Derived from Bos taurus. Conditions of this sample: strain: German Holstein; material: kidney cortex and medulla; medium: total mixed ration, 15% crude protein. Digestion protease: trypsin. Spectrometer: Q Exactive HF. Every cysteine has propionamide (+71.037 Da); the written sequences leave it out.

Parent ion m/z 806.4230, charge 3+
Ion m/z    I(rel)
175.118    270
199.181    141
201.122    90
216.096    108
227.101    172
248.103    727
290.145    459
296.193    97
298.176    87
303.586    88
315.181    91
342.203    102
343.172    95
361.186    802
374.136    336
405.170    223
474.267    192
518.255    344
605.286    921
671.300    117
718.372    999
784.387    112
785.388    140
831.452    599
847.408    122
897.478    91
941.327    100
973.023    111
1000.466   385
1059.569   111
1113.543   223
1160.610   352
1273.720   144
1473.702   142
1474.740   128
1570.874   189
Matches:
* GW[Trp->Kynurenin]ILPEM[Oxidation]PSLITDILLSLDDR (strong, 85%)
Modified residues: oxidation to kynurenine on W2 and oxidation on M7
Chemical formula: C108H177N25O35S
Theoretical neutral mass: 2416.2560 Da
Error: -3.6 ppm
Matched intensity: 81%
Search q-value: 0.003
Organism: Bos taurus
Residues the ladder does not order: G1-W2, P5-M7, P8-L10
Fragment assignments: y6 (718.37), y5 (605.29), b3 (361.19), b2 (248.10), y7 (831.45), y2 (290.15), y10 (1160.61), y4 (518.26), int(PEM[Oxidation]) (374.14), y1 (175.12), y3 (405.17), b4 (474.27), y14 (1570.87), int(PE) (227.10), y11 (1273.72), b13 (1473.70), b7 (847.41), int(PEM[Oxidation]PSL) (671.30), y9 (1059.57), int(DIL) (342.20), b3-H2O (343.17), int(SL) (201.12), int(PSL) (298.18)